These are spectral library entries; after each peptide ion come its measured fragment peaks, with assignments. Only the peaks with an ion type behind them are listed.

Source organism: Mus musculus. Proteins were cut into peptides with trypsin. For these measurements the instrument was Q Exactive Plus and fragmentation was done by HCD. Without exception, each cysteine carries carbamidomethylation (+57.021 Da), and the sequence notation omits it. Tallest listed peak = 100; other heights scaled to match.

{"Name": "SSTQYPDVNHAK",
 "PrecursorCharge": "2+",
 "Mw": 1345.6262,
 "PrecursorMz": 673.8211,
 "peaks": {"101.071": [11, "immonium Q"],"110.071": [7, "immonium H"],"129.102": [13, "y1-H2O+"],"130.086": [4, "y1-NH3+"],"136.076": [5, "immonium Y"],"147.076": [8, "a2+"],"147.113": [10, "y1+"],"175.071": [15, "b2+"],"209.104": [4, "int. HA"],"212.103": [19, "int. TQ-H2O"],"213.086": [5, "int. PD"],"218.150": [5, "y2+"],"230.113": [36, "int. TQ"],"258.108": [16, "b3-H2O+"],"264.134": [6, "int. QY-CO"],"292.129": [4, "int. QY"],"355.208": [13, "y3+"],"386.167": [11, "b4-H2O+"],"390.703": [7, "y7++"],"393.177": [5, "int. TQY"],"404.177": [9, "b4+"],"426.197": [5, "int. PDVN"],"452.223": [4, "y4-NH3+"],"469.252": [11, "y4+"],"551.294": [4, "y5-NH3+"],"563.257": [13, "int. PDVNH"],"567.240": [4, "b5+"],"568.320": [18, "y5+"],"634.294": [17, "int. PDVNHA"],"666.319": [4, "y6-NH3+"],"683.348": [7, "y6+"],"762.389": [5, "y7-H2O+"],"763.374": [16, "y7-NH3+"],"780.398": [100, "y7+"],"926.440": [5, "y8-NH3+"],"943.461": [32, "y8+"],"1054.499": [8, "y9-NH3+"]}}
Assignment confidence: 99%